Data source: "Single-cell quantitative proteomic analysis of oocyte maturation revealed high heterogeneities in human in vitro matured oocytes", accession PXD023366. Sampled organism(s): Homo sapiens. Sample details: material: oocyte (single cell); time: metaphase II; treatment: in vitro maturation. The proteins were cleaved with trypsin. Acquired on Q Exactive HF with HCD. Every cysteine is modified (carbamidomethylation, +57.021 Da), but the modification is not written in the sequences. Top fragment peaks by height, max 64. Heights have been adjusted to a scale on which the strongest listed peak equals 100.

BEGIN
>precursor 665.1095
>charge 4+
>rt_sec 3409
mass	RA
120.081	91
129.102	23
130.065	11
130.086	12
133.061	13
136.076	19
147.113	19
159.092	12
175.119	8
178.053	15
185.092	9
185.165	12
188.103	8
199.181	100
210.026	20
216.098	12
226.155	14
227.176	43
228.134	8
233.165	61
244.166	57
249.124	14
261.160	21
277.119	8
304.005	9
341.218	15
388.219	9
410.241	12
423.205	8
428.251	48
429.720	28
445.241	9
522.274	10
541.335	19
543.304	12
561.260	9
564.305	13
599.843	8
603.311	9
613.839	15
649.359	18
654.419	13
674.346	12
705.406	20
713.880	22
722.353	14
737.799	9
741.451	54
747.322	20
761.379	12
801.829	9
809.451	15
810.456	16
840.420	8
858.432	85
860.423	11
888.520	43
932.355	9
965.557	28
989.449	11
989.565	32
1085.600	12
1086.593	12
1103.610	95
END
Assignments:
* 147.113 = y1 +K
* 388.219 = y4 +PGS
* 445.241 = y5 +G
* 603.311 = y7 +GT
* 674.346 = y8 +A
* 761.379 = y9 +S
* 858.432 = y10 +P
* 429.720 = y10^2
* 261.160 = b2 +FI
* 965.557 = b9
* 129.102 = y1-H2O
* 130.086 = y1-NH3
* 840.420 = y10-H2O
* 233.165 = a2
* 216.098 = SAG internal
* 423.205 = PPPM internal
* 522.274 = PPPMV internal
* 120.081 = imm. F
Peptide call: FIPRPPSVAPPPMVAEIPSAGTGPGSK [0.90]
Modified residues: none
Mass error: +1.6 ppm
Intensity explained: 32%
Backbone bonds with an ion: 9 of 26
Probably mixed in: IINTFSILPSPK (2+), giving b2 227.176, y2 244.166, b3 341.218, y4 428.251, y5 541.335, y6 654.419, y7 741.451, y8 888.520, y9 989.565, y10 1103.610